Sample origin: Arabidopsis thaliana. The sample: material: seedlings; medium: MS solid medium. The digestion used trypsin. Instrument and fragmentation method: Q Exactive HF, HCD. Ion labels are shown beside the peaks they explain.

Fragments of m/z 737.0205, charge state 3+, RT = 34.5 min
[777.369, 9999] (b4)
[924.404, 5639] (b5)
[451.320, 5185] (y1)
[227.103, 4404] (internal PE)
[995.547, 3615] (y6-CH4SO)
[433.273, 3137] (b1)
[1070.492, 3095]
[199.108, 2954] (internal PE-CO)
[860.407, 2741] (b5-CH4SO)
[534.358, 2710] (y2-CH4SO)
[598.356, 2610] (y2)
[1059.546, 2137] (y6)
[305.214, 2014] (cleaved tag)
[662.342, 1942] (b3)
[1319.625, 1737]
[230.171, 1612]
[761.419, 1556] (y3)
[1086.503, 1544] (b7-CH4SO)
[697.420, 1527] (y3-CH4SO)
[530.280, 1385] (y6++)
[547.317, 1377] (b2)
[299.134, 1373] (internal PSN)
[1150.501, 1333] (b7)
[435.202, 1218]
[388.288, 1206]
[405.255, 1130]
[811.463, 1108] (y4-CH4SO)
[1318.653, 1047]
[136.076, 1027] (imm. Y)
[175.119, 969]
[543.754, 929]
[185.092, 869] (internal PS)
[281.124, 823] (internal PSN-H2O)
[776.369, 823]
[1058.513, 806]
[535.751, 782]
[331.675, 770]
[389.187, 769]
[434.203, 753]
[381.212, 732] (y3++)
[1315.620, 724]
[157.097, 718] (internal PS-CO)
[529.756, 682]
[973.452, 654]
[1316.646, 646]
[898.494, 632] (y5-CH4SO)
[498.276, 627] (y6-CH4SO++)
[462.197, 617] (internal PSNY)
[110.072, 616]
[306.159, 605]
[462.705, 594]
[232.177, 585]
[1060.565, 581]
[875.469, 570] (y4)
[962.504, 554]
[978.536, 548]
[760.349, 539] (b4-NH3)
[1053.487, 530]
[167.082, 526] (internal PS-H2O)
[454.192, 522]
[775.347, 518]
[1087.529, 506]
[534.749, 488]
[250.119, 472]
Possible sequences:
1. [+304.2071]-QNDDM[+15.9949]PEPSNYM[+15.9949]K[+304.2071] (confidence 99%)
Chemical formula: C80[13C]14H147N19[15N]4O33S2 | Mass error: +3.3 ppm | Intensity explained: 71% | Source protein: MLP-like protein 328 (MLP328, Q9ZVF3) | Location: 123-135 | Species: Arabidopsis thaliana | Order not fixed by the main ion series: P6-E7, P8-S9